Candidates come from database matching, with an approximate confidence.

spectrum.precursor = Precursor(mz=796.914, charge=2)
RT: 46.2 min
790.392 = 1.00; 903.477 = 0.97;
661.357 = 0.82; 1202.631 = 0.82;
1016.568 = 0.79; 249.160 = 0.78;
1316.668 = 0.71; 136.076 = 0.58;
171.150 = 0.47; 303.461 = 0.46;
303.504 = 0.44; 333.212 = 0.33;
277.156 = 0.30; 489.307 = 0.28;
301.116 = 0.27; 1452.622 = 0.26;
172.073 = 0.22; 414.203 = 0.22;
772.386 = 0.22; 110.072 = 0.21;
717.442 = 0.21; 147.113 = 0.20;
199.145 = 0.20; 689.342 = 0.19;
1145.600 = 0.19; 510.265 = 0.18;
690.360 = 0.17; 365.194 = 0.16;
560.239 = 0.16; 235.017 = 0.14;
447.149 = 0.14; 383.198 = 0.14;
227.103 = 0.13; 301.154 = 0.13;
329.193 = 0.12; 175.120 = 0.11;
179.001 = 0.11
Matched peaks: 136.076: Imm-Y, 147.113: y1, 172.073: internal-NG, 249.160: a2, 277.156: b2, 301.116: internal-NGE, 333.212: y3, 414.203: internal-NGEL, 489.307: y5, 560.239: b5-NH3, 661.357: y7, 772.386: y8-H2O, 790.392: y8, 903.477: y9, 1016.568: y10, 1145.600: y11, 1202.631: y12, 1316.668: y13
Best match: IYNGELIEGDGVSVK (prob. 99%)
Theoretical neutral mass: 1591.8094 Da | Matched intensity: 69% | Cleavages seen: 10 of 14 | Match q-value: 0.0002 | Protein: Ubiquitin conjugation factor E4 B (Ube4B, Q9VK44) | Residues: 259-273 | Species: Drosophila melanogaster | Neutral mass: 1591.813 Da | Order not fixed by the main ion series: I1-Y2, G9-D10, G11-V12, S13-V14

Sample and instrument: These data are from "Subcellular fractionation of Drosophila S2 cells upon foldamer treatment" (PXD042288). The material is from Drosophila melanogaster. For digestion, trypsin was used. The measurements used Q Exactive HF as the mass spectrometer and HCD for fragmentation.